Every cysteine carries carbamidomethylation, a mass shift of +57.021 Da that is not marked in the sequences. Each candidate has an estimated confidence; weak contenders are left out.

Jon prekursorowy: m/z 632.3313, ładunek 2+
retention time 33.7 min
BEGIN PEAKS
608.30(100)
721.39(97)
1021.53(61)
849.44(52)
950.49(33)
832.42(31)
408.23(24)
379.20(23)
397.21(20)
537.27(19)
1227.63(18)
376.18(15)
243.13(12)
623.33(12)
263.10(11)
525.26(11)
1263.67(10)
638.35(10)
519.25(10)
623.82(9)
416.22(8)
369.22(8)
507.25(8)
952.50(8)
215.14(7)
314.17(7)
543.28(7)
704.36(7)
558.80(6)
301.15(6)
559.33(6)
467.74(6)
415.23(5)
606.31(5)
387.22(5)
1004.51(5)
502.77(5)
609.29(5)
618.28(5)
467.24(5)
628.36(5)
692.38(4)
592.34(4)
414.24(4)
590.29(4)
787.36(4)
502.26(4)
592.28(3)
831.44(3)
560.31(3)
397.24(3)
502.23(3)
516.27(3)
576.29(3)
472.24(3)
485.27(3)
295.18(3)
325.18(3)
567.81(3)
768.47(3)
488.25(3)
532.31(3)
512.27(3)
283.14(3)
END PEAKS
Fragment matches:
a_2: 215.14
b_2: 243.13
b_3: 314.17
b_4-H2O: 397.21
y_3: 408.23
y_7-H2O^2+: 416.22
y_8-NH3^2+: 467.24
y_9-H2O^2+: 502.26
b_5-H2O: 525.26
y_4: 537.27
b_5: 543.28
y_10-H2O^2+: 558.80
y_10^2+: 567.81
y_5-H2O: 590.29
y_5: 608.30
p-H2O^2+: 623.33
p-NH3^2+: 623.82
b_6-H2O: 638.35
y_6-NH3: 704.36
y_6: 721.39
y_7-H2O: 831.44
y_7-NH3: 832.42
y_7: 849.44
y_8: 950.49
y_9-NH3: 1004.51
y_9: 1021.53
p: 1263.67
Top candidate: ELATQIAENFK
Confidence: near certain
Elemental formula: C56H90N14O19; Calculated monoisotopic mass: 1262.6507 Da; Matched intensity: 72%; Bonds covered: 8 of 10; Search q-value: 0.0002; Protein's organism: Caulobacter vibrioides; Precursor neutral mass: 1262.648 Da; Order taken from the database: N9-K11

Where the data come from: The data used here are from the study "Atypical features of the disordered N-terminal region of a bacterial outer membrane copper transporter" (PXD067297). organism=Caulobacter vibrioides NA1000. Recorded for this sample: strain: NA1000; medium: PYE. The protease used was trypsin. The data come from timsTOF Pro.